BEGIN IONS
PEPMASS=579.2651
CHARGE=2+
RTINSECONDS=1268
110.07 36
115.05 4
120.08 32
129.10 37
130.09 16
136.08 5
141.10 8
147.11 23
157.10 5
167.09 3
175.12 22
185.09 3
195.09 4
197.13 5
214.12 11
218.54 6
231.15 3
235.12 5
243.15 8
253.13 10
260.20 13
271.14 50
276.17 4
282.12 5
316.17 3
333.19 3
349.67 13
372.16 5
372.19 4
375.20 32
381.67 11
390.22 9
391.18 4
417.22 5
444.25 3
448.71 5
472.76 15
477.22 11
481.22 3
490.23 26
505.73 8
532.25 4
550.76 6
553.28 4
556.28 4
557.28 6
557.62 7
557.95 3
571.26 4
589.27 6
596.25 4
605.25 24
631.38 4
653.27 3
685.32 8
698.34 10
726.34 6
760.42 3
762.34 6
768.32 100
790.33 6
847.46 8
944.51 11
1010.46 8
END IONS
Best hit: FK(gg)YDDAER
Reliability: 99%
Elemental formula: C50H72N14O18 | Calculated monoisotopic mass: 1156.5149 Da | Mass error: +0.6 ppm | Organism: Homo sapiens | Neutral mass: 1156.516 Da | Order not fixed by the main ion series: A6-E7
Identified fragments:
immonium F: 120.08
immonium Y: 136.08
y1: 175.12
y3: 375.20
b2: 390.22
y4: 490.23
y7²⁺: 505.73
b3: 553.28
y5: 605.25
y6: 768.32
y7: 1010.46

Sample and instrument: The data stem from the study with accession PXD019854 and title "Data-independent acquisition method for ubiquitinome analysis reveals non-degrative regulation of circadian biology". The biological source of the sample is Homo sapiens. Recorded for this sample: strain: U2OS; material: cells; treatment: MG132 (proteasome inhibitor); dose: 10 µM; time: 4 h; medium: DMEM with 10% fetal bovine serum; extract: diGly (K-ε-GG) antibody enrichment; fraction: pool P2. The digestion used trypsin. Spectra from Q Exactive, fragmentation method HCD.